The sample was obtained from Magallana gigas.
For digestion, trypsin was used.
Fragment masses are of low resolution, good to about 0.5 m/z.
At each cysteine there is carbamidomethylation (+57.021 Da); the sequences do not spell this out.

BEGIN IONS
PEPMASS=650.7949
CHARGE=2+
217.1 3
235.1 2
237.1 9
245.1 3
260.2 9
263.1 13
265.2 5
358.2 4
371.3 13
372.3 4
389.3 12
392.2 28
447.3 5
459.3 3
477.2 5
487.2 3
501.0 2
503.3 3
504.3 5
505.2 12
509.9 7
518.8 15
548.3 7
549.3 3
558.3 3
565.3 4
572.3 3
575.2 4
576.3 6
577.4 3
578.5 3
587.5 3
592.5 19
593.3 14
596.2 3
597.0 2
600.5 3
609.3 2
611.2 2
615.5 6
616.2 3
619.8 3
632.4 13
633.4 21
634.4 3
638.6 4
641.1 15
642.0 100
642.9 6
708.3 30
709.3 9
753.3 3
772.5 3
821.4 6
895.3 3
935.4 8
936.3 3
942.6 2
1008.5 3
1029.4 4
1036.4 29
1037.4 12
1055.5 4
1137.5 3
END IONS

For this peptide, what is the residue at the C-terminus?
Lysine, written K.

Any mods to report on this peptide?
No, none to report.

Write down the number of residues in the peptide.
Residues: 11.

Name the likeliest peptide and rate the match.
{"TYTNICTGNEK": 0.99}

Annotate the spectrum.
237.1 (a2+) | 265.2 (b2+) | 447.3 (y4+) | 518.8 (y9++) | 548.3 (y5+) | 549.3 (y5+ iso1) | 565.3 (a5+) | 575.2 (b5-H2O+) | 576.3 (b5-NH3+) | 577.4 (b5-NH3+ iso1) | 593.3 (b5+) | 642.0 (prec-H2O++) | 708.3 (y6+) | 709.3 (y6+ iso1) | 753.3 (b6+) | 821.4 (y7+) | 935.4 (y8+) | 936.3 (y8+ iso1) | 1008.5 (b9-NH3+) | 1036.4 (y9+) | 1037.4 (y9+ iso1) | 1137.5 (b10-NH3+)

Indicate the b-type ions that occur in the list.
b2, b5 and b6.

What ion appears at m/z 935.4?
The peak at m/z 935.4 is y8+: the last 8 residues (NICTGNEK), charge 1+.